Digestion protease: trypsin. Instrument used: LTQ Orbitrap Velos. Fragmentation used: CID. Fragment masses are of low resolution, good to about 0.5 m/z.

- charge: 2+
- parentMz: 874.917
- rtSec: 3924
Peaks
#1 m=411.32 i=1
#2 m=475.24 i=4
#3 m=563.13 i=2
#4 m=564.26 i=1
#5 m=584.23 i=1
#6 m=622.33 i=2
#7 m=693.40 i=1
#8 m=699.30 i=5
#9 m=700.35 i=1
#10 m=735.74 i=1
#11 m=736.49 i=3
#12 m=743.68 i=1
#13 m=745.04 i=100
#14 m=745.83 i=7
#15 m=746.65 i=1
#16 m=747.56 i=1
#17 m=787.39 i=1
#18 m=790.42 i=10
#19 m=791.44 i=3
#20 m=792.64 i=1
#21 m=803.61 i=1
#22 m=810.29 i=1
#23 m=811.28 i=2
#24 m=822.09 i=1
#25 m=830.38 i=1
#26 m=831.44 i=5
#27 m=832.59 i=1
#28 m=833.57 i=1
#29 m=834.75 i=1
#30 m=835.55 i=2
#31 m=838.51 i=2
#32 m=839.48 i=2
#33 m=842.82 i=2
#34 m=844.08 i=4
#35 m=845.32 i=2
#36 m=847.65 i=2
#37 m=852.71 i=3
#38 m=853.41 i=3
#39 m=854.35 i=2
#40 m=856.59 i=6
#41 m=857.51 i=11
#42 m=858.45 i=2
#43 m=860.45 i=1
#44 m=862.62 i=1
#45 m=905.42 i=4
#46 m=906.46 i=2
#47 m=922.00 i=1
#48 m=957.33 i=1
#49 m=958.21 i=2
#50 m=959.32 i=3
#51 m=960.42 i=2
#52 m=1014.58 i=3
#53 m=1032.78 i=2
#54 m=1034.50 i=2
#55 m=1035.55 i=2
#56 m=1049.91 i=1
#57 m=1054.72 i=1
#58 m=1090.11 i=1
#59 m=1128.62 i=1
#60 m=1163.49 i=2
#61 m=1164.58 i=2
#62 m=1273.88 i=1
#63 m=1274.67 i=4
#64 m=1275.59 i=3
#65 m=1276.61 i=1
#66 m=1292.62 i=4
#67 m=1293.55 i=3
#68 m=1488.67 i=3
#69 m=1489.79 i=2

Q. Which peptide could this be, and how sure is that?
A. FIPVEEEDPAFWNR [99%]

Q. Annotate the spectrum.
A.
y3	475.24
y4	622.33
y12^2+	745.04
y6	790.42
y6 13C	791.44
y7	905.42
y7 13C	906.46
b8	959.32
b8 13C	960.42
y8	1034.50
y8 13C	1035.55
y9	1163.49
y9 13C	1164.58
b11	1274.67
y10	1292.62
y10 13C	1293.55
y12	1488.67
y12 13C	1489.79

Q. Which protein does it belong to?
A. alkaline phosphatase (A0A8D1I2H9), residues 20 to 33; it is shared, with other genes numbering 64.

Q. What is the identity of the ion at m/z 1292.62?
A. That's y10 at m/z 1292.62, in other words the last 10 residues (EEEDPAFWNR), charge 1+.

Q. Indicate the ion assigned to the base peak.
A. m/z 745.04 is assigned as y12^2+, that is, the last 12 residues (PVEEEDPAFWNR), charge 2+.

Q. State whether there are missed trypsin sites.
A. There are none.